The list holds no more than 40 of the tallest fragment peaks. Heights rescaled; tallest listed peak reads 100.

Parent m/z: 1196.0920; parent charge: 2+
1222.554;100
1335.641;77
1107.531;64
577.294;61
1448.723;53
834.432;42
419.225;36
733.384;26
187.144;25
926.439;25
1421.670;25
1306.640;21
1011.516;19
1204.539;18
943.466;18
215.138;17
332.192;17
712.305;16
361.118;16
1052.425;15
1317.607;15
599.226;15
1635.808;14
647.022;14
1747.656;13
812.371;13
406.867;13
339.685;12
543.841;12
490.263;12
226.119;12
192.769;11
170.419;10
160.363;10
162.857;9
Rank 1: ITIGSNGNWIIDGTDTGVSASGQK (90%)
PTMs: none | Molecular formula: C101H163N29O38 | Precursor mass error: -0.8 ppm | Backbone bonds with an ion: 11 of 23
Peak assignments: 187.144 -> a2, 215.138 -> b2, 332.192 -> y3, 419.225 -> y4, 490.263 -> y5, 577.294 -> y6, 733.384 -> y8, 834.432 -> y9, 926.439 -> b9-NH3, 943.466 -> b9, 1107.531 -> y12, 1204.539 -> y13-H2O, 1222.554 -> y13, 1335.641 -> y14, 1448.723 -> y15

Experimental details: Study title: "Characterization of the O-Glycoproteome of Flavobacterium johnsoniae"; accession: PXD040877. The sample was sourced from Flavobacterium johnsoniae UW101. Proteolysis: trypsin. MS used: Orbitrap Fusion Lumos.